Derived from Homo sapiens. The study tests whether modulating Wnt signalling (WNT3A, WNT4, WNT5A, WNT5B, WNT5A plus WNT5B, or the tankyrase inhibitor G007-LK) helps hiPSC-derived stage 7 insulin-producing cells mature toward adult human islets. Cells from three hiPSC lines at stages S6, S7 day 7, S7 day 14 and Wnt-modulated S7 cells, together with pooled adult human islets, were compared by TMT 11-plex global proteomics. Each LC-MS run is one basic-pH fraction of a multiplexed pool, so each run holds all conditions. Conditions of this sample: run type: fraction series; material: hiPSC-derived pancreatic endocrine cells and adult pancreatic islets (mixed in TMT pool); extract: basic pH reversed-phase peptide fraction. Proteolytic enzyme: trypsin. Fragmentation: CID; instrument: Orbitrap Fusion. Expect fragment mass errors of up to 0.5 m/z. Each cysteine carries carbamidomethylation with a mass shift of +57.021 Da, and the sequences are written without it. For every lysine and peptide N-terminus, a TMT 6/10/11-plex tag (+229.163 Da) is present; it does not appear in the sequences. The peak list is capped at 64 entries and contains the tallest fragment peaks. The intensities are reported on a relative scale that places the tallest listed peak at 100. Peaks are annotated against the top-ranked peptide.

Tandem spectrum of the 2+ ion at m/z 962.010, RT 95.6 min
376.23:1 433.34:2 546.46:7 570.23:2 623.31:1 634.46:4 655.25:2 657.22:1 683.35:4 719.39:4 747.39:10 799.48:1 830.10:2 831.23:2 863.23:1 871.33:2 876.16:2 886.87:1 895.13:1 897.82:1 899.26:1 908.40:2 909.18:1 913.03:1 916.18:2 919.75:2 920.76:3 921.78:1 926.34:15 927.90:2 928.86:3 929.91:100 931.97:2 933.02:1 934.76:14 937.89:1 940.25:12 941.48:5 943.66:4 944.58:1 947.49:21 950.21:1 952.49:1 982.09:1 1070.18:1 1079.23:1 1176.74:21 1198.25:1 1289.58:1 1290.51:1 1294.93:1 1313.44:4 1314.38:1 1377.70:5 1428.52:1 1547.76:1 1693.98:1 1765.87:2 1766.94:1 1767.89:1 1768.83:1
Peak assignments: 433.34: y2 | 546.46: y3 | 1176.74: y9 | 634.46: b3 | 747.39: b4 | 1377.70: b10 | 1547.76: b12 | 719.39: a4
Best match: PM(+15.99)CIPPSYADLGK (leaning, 80%); P(+15.99)MCIPPSYADLGK (doubtful, 15%)
These differ only in where the modification sits.
Protein match: Non-selective voltage-gated ion channel VDAC2 (VDAC2, P45880)
Residues: 11-23
Species: Homo sapiens
Neutral mass: 1922.005 Da